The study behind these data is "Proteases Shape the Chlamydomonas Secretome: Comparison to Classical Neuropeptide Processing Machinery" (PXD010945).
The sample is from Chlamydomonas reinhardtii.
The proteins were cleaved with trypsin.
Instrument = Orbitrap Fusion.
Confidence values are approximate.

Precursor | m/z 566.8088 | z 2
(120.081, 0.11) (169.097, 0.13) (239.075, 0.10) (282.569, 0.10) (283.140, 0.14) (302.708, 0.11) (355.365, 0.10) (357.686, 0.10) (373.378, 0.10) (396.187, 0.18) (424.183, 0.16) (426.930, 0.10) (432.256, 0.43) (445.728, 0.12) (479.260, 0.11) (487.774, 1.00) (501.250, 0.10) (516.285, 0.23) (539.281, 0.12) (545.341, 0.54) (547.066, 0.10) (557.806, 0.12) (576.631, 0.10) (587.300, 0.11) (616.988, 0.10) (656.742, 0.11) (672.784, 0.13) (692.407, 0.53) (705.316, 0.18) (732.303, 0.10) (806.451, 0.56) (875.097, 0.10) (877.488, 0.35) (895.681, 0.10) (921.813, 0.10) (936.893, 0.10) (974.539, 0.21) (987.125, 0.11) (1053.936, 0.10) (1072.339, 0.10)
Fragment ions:
m/z 432.256: y4
m/z 545.341: y5 +L
m/z 692.407: y6 +F
m/z 806.451: y7 +N
m/z 877.488: y8 +A
m/z 974.539: y9 +P
m/z 487.774: y9++
m/z 516.285: y10++ +G
m/z 479.260: y9-NH3++
m/z 424.183: b5-NH3
m/z 557.806: p-H2O++
m/z 169.097: PA internal
m/z 283.140: PAN internal
m/z 120.081: F immonium
Best candidate: TGPANFLSGLR
Match confidence: secure
Chemical formula: C50H81N15O15; Theoretical neutral mass: 1131.6037 Da; Precursor error: -0.5 ppm; Matched intensity: 62%; Cleavages seen: 7 of 10; Observed mass: 1131.603 Da; Order not fixed by the main ion series: S8-R11